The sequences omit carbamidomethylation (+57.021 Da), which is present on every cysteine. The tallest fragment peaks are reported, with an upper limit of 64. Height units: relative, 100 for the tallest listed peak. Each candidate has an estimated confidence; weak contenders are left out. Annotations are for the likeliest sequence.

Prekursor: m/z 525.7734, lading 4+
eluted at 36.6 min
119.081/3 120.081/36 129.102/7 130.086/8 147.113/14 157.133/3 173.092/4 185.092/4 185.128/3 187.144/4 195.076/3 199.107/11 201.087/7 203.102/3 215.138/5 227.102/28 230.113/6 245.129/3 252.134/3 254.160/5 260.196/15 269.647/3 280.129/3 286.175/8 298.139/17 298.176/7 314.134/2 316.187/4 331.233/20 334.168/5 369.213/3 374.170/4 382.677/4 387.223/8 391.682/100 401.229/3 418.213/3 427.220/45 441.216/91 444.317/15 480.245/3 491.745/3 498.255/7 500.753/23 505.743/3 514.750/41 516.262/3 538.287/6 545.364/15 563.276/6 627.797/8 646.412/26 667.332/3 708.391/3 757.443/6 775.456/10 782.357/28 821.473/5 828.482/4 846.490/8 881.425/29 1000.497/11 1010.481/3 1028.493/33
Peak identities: b6^2+ 391.68 | b7^2+ 441.22 | b8^2+ 514.75 | imm F 120.08 | b8 1028.49 | b7 881.43 | internal-PE 227.10 | b6 782.36 | y6 646.41 | y3 331.23 | internal-PEA 298.14 | y5 545.36 | y4 444.32 | y2 260.20 | y1 147.11 | internal-PE-CO 199.11 | a8 1000.50 | y7 775.46 | internal-TTLA 387.22 | y8 846.49 | b10^2+ 627.80 | y1-NH3 130.09 | internal-TLA 286.18 | y1-H2O 129.10 | internal-EA 201.09 | internal-TTL-H2O 298.18 | b4 538.29 | y7-H2O 757.44 | b9^2+ 563.28 | b5^2+ 334.17 | b2 254.16 | internal-TL 215.14 | internal-EA-CO 173.09 | internal-TT-H2O 185.09 | internal-TL-CO 187.14 | y8-H2O 828.48 | internal-TTL 316.19 | b6-H2O^2+ 382.68 | internal-FPE 374.17 | b4^2+ 269.65 | internal-PF 245.13 | internal-LA 185.13 | internal-PEA-H2O 280.13 | b8-H2O^2+ 505.74 | b3 401.23 | internal-TT 203.10 | internal-LA-CO 157.13 | b8-H2O 1010.48 | b5 667.33
Best match: RPFHEDVFPEAETTLALK
P(correct): 99%
Chemical formula: C96H146N24O29
Monoisotopic mass: 2099.0688 Da
Precursor mass error: -2.0 ppm
Cleavages seen: 16 of 17
Measured neutral mass: 2099.064 Da
Order taken from the database: R1-P2

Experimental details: The sample: run type: standard. Fragmentation: HCD. The peptides are synthetic standards.